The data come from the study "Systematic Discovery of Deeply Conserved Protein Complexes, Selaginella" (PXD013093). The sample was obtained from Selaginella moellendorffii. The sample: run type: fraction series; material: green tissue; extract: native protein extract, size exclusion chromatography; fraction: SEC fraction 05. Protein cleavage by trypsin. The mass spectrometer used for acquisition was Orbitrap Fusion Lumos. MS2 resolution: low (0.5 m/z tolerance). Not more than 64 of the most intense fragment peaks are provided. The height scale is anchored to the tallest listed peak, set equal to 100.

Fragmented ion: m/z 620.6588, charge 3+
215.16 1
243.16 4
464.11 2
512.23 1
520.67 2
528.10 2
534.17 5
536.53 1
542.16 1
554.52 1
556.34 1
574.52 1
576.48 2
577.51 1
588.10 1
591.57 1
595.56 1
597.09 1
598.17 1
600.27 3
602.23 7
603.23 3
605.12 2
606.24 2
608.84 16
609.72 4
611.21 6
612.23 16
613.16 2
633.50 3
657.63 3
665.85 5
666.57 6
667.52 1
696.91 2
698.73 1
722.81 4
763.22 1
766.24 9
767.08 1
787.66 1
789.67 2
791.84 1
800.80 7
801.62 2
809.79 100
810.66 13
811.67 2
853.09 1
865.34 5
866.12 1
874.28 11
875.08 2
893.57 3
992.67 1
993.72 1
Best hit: IESSLQYIHGVGQTTAR
How sure: very strong
Monoisotopic mass: 1858.9537 Da
Precursor error: +0.5 ppm
Explained intensity: 51%
Interpreted peaks: 243.16 b2; 602.23 y11^2; 633.50 y6; 665.85 y12^2; 722.81 y13^2; 766.24 y14^2; 789.67 y8; 809.79 y15^2; 874.28 y16^2